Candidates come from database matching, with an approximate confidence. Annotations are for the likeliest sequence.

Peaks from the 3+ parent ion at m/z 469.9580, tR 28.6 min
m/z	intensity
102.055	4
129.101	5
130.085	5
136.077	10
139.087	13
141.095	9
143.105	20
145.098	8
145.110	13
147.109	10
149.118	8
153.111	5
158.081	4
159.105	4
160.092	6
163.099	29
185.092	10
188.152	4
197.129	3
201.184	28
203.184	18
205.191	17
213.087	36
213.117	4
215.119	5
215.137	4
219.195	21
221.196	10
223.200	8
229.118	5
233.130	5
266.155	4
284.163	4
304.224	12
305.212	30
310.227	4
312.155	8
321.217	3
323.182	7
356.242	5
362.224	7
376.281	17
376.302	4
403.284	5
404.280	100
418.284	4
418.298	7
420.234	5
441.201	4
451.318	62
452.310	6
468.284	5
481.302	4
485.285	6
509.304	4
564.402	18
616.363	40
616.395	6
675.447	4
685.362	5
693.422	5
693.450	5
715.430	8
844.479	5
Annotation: 451.318: y1 +K(itraq8); 564.402: y2 +L; 693.450: y3 +E; 404.280: b1 +(itraq8)-V; 616.363: b3 +PD; 715.430: b4 +V; 844.479: b5 +E; 376.281: a1; 312.155: internal PDV; 441.201: internal PDVE; 102.055: imm E; 305.212: cleaved tag
Match: (itraq8)-VPDVELK(itraq8) (near certain)
Mods: an iTRAQ 8-plex tag on the N-terminus and an iTRAQ 8-plex tag on K7; Cleavages seen: 5 of 6; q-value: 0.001; Organism: Felis catus; Observed mass: 1406.852 Da; Order taken from the database: P2-D3

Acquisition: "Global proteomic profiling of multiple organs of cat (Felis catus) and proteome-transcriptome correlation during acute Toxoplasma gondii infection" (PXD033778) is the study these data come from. The specimen is from Felis catus. Sample details: time: 7 days post-infection. The sample was digested using trypsin. The experiment used TripleTOF 5600 as its mass spectrometer.